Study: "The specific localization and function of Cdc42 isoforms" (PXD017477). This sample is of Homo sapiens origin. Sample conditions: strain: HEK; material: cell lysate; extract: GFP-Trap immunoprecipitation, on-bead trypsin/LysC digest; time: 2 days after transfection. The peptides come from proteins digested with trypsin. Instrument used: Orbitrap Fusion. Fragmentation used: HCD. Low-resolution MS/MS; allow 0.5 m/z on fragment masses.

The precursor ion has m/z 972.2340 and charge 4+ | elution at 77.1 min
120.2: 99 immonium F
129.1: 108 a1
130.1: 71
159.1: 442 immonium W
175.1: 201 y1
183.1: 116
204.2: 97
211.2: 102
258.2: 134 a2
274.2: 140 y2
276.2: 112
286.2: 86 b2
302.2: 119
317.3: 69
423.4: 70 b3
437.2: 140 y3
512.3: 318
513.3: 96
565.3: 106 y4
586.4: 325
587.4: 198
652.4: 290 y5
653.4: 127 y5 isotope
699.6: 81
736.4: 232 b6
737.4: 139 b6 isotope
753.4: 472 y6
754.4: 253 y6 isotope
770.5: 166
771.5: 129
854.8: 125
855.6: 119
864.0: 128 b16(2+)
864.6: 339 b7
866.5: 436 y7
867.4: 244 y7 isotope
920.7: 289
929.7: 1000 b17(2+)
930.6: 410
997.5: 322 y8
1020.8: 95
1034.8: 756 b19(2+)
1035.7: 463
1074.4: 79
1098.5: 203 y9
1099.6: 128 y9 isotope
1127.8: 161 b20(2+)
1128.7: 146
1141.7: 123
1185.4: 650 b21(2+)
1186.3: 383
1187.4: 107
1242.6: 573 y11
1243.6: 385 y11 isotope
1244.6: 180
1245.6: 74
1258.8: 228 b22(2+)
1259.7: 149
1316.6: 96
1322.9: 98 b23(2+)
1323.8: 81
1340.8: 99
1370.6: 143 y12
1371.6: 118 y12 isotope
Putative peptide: REHSLIKPYQGVGSSSMPLWDFQGSTMLTSQYVR (high)
Mods: none
Calculated mass: 3884.8978 Da
Share of listed intensity explained: 64%
Cleavages seen: 20 of 33
Protein match: Vesicular integral-membrane protein VIP36 (LMAN2, Q12907)
Neutral mass: 3884.907 Da